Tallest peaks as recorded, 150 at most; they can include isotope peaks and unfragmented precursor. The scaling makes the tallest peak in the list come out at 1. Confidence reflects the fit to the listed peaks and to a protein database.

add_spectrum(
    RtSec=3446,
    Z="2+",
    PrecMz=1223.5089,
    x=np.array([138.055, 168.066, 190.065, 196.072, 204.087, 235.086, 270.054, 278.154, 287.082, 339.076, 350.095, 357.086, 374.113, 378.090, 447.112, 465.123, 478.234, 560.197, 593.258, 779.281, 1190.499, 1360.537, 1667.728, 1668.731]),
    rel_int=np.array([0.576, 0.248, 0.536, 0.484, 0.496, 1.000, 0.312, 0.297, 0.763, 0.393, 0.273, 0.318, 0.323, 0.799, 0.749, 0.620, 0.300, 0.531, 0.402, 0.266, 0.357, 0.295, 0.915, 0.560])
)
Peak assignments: 190.065 a1; 278.154 y2; 350.095 a2; 378.090 b2; 447.112 b3-H2O; 465.123 b3; 478.234 y4; 560.197 b4-H2O; 593.258 y5; 779.281 b6; 1360.537 y11; 1667.728 y14; 1668.731 y14+i
Proposed peptide: [+57.0215]-C[+57.0215]C[+57.0215]SINSPPLYC[+57.0215]DSEIDAEMK (prob. 0.40)

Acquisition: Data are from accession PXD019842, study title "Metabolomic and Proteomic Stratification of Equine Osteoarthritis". Taxonomy: Equus caballus. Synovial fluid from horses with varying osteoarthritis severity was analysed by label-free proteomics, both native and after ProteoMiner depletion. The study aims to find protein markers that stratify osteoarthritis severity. Experimental condition: material: synovial fluid; extract: ProteoMiner depleted. Digestion was done with trypsin. Acquired on Q Exactive.